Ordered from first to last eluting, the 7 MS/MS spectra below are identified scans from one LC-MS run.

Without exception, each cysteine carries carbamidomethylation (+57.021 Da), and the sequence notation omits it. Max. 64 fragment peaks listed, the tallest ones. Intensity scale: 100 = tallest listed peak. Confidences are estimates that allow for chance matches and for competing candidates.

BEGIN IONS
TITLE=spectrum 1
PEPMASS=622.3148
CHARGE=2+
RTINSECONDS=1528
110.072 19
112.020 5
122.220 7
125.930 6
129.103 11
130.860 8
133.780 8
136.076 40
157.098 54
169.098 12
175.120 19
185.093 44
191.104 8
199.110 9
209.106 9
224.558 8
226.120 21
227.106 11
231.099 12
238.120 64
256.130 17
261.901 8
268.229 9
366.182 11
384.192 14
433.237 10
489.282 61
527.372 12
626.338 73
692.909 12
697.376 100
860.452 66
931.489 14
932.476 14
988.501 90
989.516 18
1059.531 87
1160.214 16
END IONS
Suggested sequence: SPAGAYAHTVNR
Certainty: very strong
Lower-ranked matches: none
Ion assignments: 175.120 -> y1; 489.282 -> y4; 626.338 -> y5; 697.376 -> y6; 860.452 -> y7; 931.489 -> y8; 988.501 -> y9; 1059.531 -> y10; 185.093 -> b2; 256.130 -> b3; 384.192 -> b5; 238.120 -> b3-H2O; 366.182 -> b5-H2O; 157.098 -> a2; 169.098 -> internal-PA; 209.106 -> internal-AH; 226.120 -> internal-PAG; 110.072 -> imm. H; 136.076 -> imm. Y

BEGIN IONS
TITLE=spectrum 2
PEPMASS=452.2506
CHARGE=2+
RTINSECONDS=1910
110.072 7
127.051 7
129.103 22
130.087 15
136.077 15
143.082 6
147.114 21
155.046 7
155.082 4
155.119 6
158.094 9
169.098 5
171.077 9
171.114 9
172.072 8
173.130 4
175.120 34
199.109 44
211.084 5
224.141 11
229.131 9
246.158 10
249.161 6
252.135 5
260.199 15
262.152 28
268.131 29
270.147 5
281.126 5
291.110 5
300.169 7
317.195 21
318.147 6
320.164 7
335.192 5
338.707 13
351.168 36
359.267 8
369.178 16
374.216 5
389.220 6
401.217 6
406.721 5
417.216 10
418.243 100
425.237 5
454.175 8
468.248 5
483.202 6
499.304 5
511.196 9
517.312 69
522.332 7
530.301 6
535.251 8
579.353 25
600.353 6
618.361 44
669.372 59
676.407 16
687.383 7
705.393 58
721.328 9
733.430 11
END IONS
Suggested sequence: (+42.01)-RSTVTAAR
Certainty: strong
Lower-ranked matches: none
Ion assignments: 175.120 -> y1; 246.158 -> y2; 317.195 -> y3; 418.243 -> y4; 517.312 -> y5; 618.361 -> y6; 705.393 -> y7; 158.094 -> y1-NH3; 229.131 -> y2-NH3; 300.169 -> y3-NH3; 401.217 -> y4-NH3; 499.304 -> y5-H2O; 600.353 -> y6-H2O; 687.383 -> y7-H2O

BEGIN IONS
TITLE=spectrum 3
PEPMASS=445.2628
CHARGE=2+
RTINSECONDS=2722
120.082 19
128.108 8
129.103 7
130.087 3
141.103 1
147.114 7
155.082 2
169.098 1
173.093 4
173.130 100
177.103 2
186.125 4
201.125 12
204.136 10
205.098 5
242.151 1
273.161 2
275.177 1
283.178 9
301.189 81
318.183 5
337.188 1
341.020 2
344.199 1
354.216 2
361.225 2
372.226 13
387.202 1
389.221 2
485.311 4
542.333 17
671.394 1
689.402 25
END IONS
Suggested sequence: SIFGLAPGK
Certainty: very strong
Lower-ranked matches: none
Ion assignments: 147.114 -> y1; 204.136 -> y2; 301.189 -> y3; 372.226 -> y4; 485.311 -> y5; 542.333 -> y6; 689.402 -> y7; 201.125 -> b2; 129.103 -> y1-H2O; 130.087 -> y1-NH3; 186.125 -> y2-H2O; 283.178 -> y3-H2O; 354.216 -> y4-H2O; 387.202 -> b4-H2O; 173.130 -> a2; 141.103 -> internal-AP-CO; 155.082 -> internal-PG; 169.098 -> internal-AP; 177.103 -> internal-FG-CO; 205.098 -> internal-FG; 242.151 -> internal-GLA; 318.183 -> internal-IFG; 389.221 -> internal-FGLA; 120.082 -> imm. F

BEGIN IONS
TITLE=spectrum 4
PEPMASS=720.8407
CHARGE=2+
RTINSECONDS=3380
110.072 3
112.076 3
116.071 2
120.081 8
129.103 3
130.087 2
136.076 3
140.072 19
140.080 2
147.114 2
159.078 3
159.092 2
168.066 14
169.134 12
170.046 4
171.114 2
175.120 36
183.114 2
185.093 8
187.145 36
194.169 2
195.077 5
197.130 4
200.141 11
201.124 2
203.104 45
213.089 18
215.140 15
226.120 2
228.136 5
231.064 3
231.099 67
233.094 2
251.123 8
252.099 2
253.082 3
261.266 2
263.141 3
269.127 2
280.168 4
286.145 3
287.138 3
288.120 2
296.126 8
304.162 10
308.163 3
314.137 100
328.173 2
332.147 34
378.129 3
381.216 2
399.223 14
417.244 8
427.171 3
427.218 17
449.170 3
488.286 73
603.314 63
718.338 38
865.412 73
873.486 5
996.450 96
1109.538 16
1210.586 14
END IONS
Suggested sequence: TETIMFDDAIER
Certainty: very strong
Lower-ranked matches: none
Ion assignments: 175.120 -> y1; 304.162 -> y2; 417.244 -> y3; 488.286 -> y4; 603.314 -> y5; 718.338 -> y6; 865.412 -> y7; 996.450 -> y8; 1109.538 -> y9; 1210.586 -> y10; 231.099 -> b2; 332.147 -> b3; 287.138 -> y2-NH3; 213.089 -> b2-H2O; 314.137 -> b3-H2O; 427.218 -> b4-H2O; 203.104 -> a2; 187.145 -> internal-TI-CO; 197.130 -> internal-TI-H2O; 215.140 -> internal-TI; 231.064 -> internal-DD; 378.129 -> internal-FDD; 449.170 -> internal-FDDA; 120.081 -> imm. F

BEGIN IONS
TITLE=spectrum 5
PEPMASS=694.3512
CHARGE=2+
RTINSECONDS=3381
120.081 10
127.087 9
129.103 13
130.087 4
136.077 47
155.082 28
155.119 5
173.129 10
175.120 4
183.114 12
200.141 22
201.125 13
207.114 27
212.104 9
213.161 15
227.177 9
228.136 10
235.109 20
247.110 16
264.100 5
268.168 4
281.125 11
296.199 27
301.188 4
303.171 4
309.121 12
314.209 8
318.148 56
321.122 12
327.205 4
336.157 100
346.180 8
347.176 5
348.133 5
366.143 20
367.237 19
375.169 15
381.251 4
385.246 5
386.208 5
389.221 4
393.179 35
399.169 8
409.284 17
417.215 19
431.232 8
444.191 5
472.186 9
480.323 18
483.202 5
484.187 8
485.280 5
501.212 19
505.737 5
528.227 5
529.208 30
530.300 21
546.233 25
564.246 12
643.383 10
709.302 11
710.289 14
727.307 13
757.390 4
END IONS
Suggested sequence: AYTVLLYGNGPGY
Certainty: strong
Lower-ranked matches: none
Ion assignments: 393.179 -> y4; 564.246 -> y6; 727.307 -> y7; 235.109 -> b2; 336.157 -> b3; 375.169 -> y4-H2O; 318.148 -> b3-H2O; 417.215 -> b4-H2O; 530.300 -> b5-H2O; 643.383 -> b6-H2O; 207.114 -> a2; 127.087 -> internal-GP-CO; 155.082 -> internal-GP; 173.129 -> internal-TV-CO; 183.114 -> internal-TV-H2O; 201.125 -> internal-TV; 212.104 -> internal-GPG; 213.161 -> internal-VL; 227.177 -> internal-LL; 296.199 -> internal-TVL-H2O; 314.209 -> internal-TVL; 136.077 -> imm. Y

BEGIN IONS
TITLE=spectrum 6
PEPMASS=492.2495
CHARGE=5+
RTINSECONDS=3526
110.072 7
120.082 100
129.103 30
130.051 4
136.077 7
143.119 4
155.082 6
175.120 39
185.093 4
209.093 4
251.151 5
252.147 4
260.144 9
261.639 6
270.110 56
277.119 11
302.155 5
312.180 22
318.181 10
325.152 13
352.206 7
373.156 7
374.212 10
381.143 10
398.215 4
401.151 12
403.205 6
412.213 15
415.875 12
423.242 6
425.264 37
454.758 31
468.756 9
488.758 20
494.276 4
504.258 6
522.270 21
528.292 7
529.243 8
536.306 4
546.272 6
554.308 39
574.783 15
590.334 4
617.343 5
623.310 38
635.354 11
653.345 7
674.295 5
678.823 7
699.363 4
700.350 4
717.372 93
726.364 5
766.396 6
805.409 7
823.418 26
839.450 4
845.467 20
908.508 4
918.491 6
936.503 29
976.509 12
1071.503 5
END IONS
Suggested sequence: PSVTHLMGLFEPGDMKYEIHR
Certainty: very strong
Lower-ranked matches: none
Ion assignments: 175.120 -> y1; 312.180 -> y2; 425.264 -> y3; 554.308 -> y4; 717.372 -> y5; 845.467 -> y6; 423.242 -> y6^2; 976.509 -> y7; 488.758 -> y7^2; 546.272 -> y8^2; 574.783 -> y9^2; 623.310 -> y10^2; 415.875 -> y10^3; 185.093 -> b2; 522.270 -> b5; 261.639 -> b5^2; 635.354 -> b6; 318.181 -> b6^2; 766.396 -> b7; 823.418 -> b8; 412.213 -> b8^2; 936.503 -> b9; 468.756 -> b9^2; 699.363 -> y5-H2O; 700.350 -> y5-NH3; 678.823 -> y11-H2O^2; 504.258 -> b5-H2O; 617.343 -> b6-H2O; 805.409 -> b8-H2O; 403.205 -> b8-H2O^2; 918.491 -> b9-H2O; 494.276 -> a5; 908.508 -> a9; 155.082 -> internal-PG; 251.151 -> internal-HL; 260.144 -> internal-MK; 270.110 -> internal-PGD; 277.119 -> internal-FE; 302.155 -> internal-LMG; 401.151 -> internal-PGDM; 529.243 -> internal-PGDMK; 110.072 -> imm. H; 120.082 -> imm. F; 136.077 -> imm. Y

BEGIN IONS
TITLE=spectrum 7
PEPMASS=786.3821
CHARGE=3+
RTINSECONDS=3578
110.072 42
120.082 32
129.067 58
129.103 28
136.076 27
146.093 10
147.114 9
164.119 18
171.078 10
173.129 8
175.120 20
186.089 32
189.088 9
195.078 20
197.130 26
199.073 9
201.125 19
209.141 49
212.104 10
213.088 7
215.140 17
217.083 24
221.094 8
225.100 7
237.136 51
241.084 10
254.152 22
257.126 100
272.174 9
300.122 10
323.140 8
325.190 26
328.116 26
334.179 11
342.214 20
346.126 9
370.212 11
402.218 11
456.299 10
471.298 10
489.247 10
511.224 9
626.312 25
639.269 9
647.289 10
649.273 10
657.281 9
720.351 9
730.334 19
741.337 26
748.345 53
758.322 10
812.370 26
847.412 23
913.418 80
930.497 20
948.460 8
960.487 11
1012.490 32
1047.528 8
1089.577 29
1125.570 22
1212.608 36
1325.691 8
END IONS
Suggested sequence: AGQLTSEEDTLSLVTADHSHVF
Certainty: very strong
Lower-ranked matches: none
Ion assignments: 402.218 -> y3; 489.247 -> y4; 626.312 -> y5; 741.337 -> y6; 812.370 -> y7; 913.418 -> y8; 1012.490 -> y9; 1125.570 -> y10; 1212.608 -> y11; 1325.691 -> y12; 129.067 -> b2; 257.126 -> b3; 370.212 -> b4; 342.214 -> a4; 328.116 -> internal-SEE-H2O; 346.126 -> internal-SEE; 110.072 -> imm. H; 120.082 -> imm. F

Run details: The sample was sourced from Homo sapiens. The data were collected using HCD fragmentation.